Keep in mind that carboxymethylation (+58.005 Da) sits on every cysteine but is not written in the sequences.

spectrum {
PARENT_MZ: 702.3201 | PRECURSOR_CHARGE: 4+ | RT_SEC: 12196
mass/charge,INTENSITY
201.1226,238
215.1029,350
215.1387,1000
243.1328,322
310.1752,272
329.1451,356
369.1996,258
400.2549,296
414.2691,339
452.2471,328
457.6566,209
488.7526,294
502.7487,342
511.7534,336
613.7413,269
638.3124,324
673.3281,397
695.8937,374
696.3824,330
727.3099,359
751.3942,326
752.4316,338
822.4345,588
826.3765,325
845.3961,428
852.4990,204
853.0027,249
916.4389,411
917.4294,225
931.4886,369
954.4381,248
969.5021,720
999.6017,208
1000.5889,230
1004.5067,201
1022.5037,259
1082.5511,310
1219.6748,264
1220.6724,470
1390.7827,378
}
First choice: HCAYEHDIQALSAQVQQVQDDGHR
Probability: 90%
Modifications: only the fixed ones | Chemical formula: C116H176N38O42S | Theoretical neutral mass: 2805.2525 Da | Precursor error: -0.4 ppm | Intensity explained: 12% | Cleavages seen: 6 of 23 | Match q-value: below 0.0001 | Taxon: Callithrix jacchus | Precursor neutral mass: 2805.251 Da | Order not shown by the fragments: H1-D7, I8-A10, L11-Q16, Q19-D21, G22-R24
Interpreted peaks:
m/z 727.3099: y6
m/z 826.3765: y7
m/z 613.7413: b10++
m/z 369.1996: y3
m/z 954.4381: y8
m/z 457.6566: b7++

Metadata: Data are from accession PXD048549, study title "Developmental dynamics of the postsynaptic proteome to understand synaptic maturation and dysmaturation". Organisms in this study: Callithrix jacchus and Mus musculus. Experimental condition: health: normal; time: adult; extract: postsynaptic density fraction. Cleaved with trypsin. Setup: Q Exactive HF-X, HCD.